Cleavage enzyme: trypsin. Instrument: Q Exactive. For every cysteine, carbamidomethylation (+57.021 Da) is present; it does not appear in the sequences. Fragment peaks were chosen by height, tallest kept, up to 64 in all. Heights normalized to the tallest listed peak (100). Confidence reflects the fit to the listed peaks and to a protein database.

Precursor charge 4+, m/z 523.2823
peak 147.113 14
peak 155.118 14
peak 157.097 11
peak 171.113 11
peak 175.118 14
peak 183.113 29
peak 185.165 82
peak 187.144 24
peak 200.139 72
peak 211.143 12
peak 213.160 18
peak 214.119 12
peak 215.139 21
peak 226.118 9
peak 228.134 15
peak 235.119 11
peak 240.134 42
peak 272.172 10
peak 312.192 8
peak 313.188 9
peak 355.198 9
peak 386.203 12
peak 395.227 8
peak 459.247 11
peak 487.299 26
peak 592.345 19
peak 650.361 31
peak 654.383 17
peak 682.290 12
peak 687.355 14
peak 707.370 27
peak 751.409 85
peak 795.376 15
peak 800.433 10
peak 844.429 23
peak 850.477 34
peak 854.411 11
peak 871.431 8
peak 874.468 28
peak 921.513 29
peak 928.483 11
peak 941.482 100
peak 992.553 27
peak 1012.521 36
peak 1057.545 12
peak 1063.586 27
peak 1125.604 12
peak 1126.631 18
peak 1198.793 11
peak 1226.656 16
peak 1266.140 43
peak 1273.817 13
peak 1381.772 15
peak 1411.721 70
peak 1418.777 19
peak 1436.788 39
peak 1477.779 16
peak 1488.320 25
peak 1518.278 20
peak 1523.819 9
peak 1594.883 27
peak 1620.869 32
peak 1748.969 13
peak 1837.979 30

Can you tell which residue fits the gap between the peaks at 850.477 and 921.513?
Observed difference: 71.036. Matching residue: alanine (A). Residue mass: 71.037.

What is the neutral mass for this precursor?
Applying (m/z − 1.00728) × 4 yields 2089.100 Da.

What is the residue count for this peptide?
Peptide length = 20 residues.

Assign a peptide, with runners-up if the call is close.
* NLADKAPSMVAAAVTYSKPR (prob. 0.99)

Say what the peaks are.
175.118 y1
272.172 y2
487.299 y4
650.361 y5
751.409 y6
850.477 y7
921.513 y8
992.553 y9
1063.586 y10
355.198 y10(3+)
1477.779 y14
228.134 b2
200.139 a2
214.119 int(AAA)
313.188 int(SKP)
386.203 int(ADKA)

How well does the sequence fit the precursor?
We calculate m/z 523.2820, so the error is +0.5 ppm.

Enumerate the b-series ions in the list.
b2.